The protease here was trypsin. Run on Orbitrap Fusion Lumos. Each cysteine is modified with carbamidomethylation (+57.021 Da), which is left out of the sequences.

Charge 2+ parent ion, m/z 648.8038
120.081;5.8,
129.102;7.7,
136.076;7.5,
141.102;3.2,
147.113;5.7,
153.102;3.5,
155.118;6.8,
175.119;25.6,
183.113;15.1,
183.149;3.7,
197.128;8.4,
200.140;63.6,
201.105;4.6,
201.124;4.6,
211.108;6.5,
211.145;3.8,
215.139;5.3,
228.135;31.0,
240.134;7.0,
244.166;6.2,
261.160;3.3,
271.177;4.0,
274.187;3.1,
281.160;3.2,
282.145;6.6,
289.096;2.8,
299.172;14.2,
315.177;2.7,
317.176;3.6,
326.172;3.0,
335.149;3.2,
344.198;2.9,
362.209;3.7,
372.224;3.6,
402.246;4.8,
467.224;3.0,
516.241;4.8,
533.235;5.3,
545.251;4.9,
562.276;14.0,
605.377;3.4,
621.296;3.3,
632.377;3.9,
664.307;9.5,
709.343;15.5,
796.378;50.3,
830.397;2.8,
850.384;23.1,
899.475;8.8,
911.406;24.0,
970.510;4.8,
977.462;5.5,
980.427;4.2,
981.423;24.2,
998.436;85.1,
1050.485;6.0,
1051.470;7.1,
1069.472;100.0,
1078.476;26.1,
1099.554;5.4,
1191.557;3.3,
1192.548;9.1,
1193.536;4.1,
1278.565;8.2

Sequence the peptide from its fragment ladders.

The precursor appears at m/z 648.8038 with charge 2+; its neutral mass is 1295.593 Da.

The y ladder begins at 19.018 (water plus a proton) and is read from the C-terminus:
y1 175.119: +156.101 = R
y2 274.187: +99.068 = V
y3 402.246: +128.059 = Q
y4 562.276: +160.030 = C(+57.02)
y5 709.343: +147.067 = F
y6 796.378: +87.035 = S
y7 911.406: +115.028 = D
y8 998.436: +87.030 = S
y9 1069.472: +71.036 = A
Last y ion to whole peptide (MH+): 227.13 = maybe A + R, or L/I + N, or Q + V; order not shown

b fragments, read from the N-terminus, starting with one proton (1.007):
b2 228.135: +227.128 = maybe A + R, or L/I + N, or Q + V; order not shown
b3 299.172: +71.037 = A

These singly charged ions give only part of the sequence: [227.128]ASDSFCQVR.

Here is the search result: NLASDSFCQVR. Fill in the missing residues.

227.128 Da is NL, whose residues add up to 227.127.
Calculated mass 1295.593 Da; observed 1295.593 Da.

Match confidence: firm
Fragment annotation: immonium F 120.081, y1 175.119, a2 200.140, b2-NH3 211.108, b2 228.135, a3 271.177, y2 274.187, b3-H2O 281.160, b3-NH3 282.145, internal-CQ 289.096, b3 299.172, y3 402.246, y4-NH3 545.251, y4 562.276, y5 709.343, y6 796.378, y7 911.406, y8-H2O 980.427, y8 998.436, y9-H2O 1051.470, y9 1069.472